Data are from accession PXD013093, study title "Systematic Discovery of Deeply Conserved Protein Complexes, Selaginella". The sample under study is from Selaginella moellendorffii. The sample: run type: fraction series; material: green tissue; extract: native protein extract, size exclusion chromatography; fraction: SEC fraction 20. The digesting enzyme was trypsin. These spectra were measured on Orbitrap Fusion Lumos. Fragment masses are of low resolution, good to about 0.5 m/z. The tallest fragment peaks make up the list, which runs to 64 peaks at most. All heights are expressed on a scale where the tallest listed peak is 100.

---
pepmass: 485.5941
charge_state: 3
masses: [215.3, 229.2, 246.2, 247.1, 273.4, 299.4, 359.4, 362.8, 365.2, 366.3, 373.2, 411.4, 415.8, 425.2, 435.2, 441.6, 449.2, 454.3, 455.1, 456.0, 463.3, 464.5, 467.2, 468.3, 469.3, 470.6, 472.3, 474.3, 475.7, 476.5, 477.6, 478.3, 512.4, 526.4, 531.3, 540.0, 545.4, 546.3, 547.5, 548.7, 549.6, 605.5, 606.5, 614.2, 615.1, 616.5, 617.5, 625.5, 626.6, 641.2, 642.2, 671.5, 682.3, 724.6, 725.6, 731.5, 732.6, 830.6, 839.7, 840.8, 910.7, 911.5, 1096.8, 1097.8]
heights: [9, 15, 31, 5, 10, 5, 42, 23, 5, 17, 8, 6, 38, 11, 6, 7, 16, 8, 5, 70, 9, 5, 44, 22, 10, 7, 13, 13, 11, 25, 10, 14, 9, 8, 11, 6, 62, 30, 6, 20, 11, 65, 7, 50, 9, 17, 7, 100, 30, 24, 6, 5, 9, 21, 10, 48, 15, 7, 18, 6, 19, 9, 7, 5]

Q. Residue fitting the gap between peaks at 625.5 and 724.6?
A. The gap amounts to 99.1; the matching residue is valine (V) at residue mass 99.1.

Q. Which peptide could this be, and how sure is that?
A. IDPDALVDAWLAR (prob. 0.99)

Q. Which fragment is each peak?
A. 229.2 -> b2+, 246.2 -> y2+, 273.4 -> y4++, 359.4 -> y3+, 362.8 -> b7++, 366.3 -> y6++, 411.4 -> b8-H2O++, 415.8 -> y7++, 456.0 -> b9++, 472.3 -> y8++, 512.4 -> b5+, 540.0 -> b10-H2O++, 545.4 -> y4+, 546.3 -> y4+ isotope, 605.5 -> b11++, 614.2 -> y11++, 616.5 -> y5+, 617.5 -> y5+ isotope, 625.5 -> b6+, 626.6 -> b6+ isotope, 641.2 -> b12++, 671.5 -> y12++, 724.6 -> b7+, 725.6 -> b7+ isotope, 731.5 -> y6+, 732.6 -> y6+ isotope, 830.6 -> y7+, 839.7 -> b8+, 840.8 -> b8+ isotope, 910.7 -> b9+, 911.5 -> b9+ isotope, 1096.8 -> b10+, 1097.8 -> b10+ isotope

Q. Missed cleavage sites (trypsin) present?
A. Count: 0.